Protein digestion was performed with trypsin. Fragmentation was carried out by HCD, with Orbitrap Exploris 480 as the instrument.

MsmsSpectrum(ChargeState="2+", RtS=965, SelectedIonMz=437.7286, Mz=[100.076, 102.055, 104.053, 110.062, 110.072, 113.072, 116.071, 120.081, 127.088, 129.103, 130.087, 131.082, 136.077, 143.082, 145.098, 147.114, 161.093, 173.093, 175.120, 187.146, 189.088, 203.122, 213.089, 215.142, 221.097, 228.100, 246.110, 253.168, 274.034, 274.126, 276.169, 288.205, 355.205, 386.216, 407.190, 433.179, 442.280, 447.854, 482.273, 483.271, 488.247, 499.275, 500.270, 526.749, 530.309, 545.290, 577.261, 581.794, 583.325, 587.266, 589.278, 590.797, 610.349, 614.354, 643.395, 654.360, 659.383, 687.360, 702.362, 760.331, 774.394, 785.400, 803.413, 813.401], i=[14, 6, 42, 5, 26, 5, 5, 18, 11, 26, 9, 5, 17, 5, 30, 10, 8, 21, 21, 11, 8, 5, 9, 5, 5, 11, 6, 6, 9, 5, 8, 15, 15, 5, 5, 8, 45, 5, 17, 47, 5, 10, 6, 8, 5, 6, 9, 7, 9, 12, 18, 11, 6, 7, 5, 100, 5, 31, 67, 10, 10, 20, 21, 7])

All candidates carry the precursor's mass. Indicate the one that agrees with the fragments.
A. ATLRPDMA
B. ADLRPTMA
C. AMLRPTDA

A.

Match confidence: almost certain
Fragment ions:
221.097 → y2
433.179 → y4
589.278 → y5
702.362 → y6
803.413 → y7
173.093 → b2
442.280 → b4
654.360 → b6
785.400 → b7
145.098 → a2
187.146 → int. TL-28
213.089 → int. PD
215.142 → int. TL
482.273 → int. LRPD
104.053 → immonium M